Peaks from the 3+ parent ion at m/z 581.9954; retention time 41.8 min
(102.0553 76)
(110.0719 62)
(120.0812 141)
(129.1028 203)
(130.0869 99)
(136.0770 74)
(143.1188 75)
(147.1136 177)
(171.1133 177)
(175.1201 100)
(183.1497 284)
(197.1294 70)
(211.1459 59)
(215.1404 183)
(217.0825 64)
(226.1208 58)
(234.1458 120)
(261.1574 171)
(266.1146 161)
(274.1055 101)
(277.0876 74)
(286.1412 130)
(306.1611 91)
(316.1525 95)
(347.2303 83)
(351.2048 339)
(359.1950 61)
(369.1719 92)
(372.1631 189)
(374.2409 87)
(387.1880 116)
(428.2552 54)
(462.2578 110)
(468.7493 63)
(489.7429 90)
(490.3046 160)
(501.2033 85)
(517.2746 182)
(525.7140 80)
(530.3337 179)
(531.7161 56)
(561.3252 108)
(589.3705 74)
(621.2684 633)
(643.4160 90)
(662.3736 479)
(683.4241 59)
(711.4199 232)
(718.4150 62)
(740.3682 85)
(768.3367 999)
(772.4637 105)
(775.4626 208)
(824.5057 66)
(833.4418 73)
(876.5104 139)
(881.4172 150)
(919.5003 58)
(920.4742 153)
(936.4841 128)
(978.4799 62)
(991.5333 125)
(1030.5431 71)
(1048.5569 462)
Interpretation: IRQELALSDEVTTIR (very likely, 90%)
Chemical formula: C74H130N22O26
Error: +6.7 ppm
Cleavages seen: 7 of 14
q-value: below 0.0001
Protein match: Phosphoenolpyruvate carboxykinase (ATP) (PCK1, P10963)
Organism: Saccharomyces cerevisiae
Peak annotations: immonium E 102.0553 | y1 175.1201 | y4 490.3046 | y5 589.3705 | a6 683.4241 | b6 711.4199 | y6 718.4150 | b7 824.5057 | y7 833.4418 | y8 920.4742
Likely co-fragmented peptide: IGDTITVDLSK, 2+, precursor 581.32. Ions: y1 147.1136 | b2 171.1133 | y2 234.1458 | b3 286.1412 | y3 347.2303 | b4 387.1880 | y4 462.2578 | y5 561.3252 | y6 662.3736 | y7 775.4626 | y8 876.5104 | y9 991.5333 | y10 1048.5569

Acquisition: The sample under study is from Saccharomyces cerevisiae. Enzyme: trypsin. Fragmentation used: HCD.